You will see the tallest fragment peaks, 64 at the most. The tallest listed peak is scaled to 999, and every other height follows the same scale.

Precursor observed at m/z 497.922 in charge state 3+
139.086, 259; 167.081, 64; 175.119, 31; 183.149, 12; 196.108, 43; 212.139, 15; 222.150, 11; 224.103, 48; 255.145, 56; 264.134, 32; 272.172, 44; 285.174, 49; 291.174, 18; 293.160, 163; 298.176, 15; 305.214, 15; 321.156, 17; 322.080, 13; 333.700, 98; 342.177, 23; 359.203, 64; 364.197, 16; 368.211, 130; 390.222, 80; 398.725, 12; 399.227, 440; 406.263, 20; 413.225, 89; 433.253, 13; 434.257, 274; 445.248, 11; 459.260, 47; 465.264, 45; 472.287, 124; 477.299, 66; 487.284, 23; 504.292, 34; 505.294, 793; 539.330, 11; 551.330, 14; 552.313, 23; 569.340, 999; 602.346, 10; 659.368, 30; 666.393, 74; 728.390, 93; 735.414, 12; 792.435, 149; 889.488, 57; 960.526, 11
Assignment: [+304.2071]-EAPGS[+79.9663]PPLSPR
Reliability: confident
Modifications: a TMTpro tag on the N-terminus and phosphorylation on S5; Formula: C56[13C]7H104N15[15N]2O22P; Matched intensity: 70%; Cleavages seen: 10 of 10; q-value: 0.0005; Protein: B-cell CLL/lymphoma 9-like protein (BCL9L, Q86UU0); Neutral mass: 1490.744 Da
Explained peaks:
139.086, 259 (?); 167.081, 64 (?); 175.119, 31 (y1); 183.149, 12 (?); 196.108, 43 (?); 212.139, 15 (?); 222.150, 11 (?); 224.103, 48 (?); 255.145, 56 (y2-NH3); 264.134, 32 (?); 272.172, 44 (y2); 285.174, 49 (y5^2); 291.174, 18 (?); 293.160, 163 (?); 298.176, 15 (PLS internal); 305.214, 15 (tag ion); 321.156, 17 (?); 322.080, 13 (PGS[+79.9663] internal); 333.700, 98 (y6^2); 342.177, 23 (y3-NH3); 359.203, 64 (y3); 364.197, 16 (?); 368.211, 130 (y7-H3PO4^2); 390.222, 80 (?); 398.725, 12 (?); 399.227, 440 (?); 406.263, 20 (a1); 413.225, 89 (?); 433.253, 13 (?); 434.257, 274 (b1); 445.248, 11 (y9-H3PO4^2); 459.260, 47 (?); 465.264, 45 (precursor-H3PO4^3); 472.287, 124 (y4); 477.299, 66 (a2); 487.284, 23 (b2-H2O); 504.292, 34 (?); 505.294, 793 (b2); 539.330, 11 (?); 551.330, 14 (y5-H2O); 552.313, 23 (y5-NH3); 569.340, 999 (y5); 602.346, 10 (b3); 659.368, 30 (b4); 666.393, 74 (y6); 728.390, 93 (b5-H3PO4); 735.414, 12 (y7-H3PO4); 792.435, 149 (y8-H3PO4); 889.488, 57 (y9-H3PO4); 960.526, 11 (y10-H3PO4)

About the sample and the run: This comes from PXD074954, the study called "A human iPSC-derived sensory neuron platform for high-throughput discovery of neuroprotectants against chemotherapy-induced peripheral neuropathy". The sample analysed here came from Homo sapiens. Experimental condition: run type: fraction series; extract: Fe-NTA phosphopeptide enrichment; fraction: 19. The digestion used trypsin. Spectra from Orbitrap Ascend, fragmentation method HCD.